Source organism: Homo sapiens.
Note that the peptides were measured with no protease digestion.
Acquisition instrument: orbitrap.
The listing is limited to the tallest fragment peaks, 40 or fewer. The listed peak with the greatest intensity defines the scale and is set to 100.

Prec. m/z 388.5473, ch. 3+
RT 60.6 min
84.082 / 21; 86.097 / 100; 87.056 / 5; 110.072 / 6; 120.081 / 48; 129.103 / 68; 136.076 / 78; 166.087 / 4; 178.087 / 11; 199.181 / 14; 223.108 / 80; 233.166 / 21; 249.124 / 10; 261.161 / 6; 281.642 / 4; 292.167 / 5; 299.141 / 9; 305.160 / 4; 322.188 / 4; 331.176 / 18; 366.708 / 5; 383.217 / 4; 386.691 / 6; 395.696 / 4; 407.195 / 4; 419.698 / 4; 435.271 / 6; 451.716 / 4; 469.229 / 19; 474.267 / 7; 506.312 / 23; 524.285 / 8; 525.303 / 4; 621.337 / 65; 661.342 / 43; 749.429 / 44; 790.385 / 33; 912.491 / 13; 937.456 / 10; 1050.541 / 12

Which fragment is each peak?
86.10	immonium L/I
110.07	immonium H
120.08	immonium F
136.08	immonium Y
199.18	a2
233.17	internal LF-28
261.16	internal LF
331.18	y5^2+
386.69	y6-18^2+
395.70	y6^2+
469.23	y7^2+
524.29	y4
661.34	y5
790.39	y6
937.46	y7
1050.54	y8

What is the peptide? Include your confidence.
- LLFEHRYSV (near certain)
Likely co-fragmented peptide: SYYKDALRF [z=3] - y1 166.09, y2 322.19, y3 435.27, y4 506.31, y5 621.34, y6 749.43, y7 912.49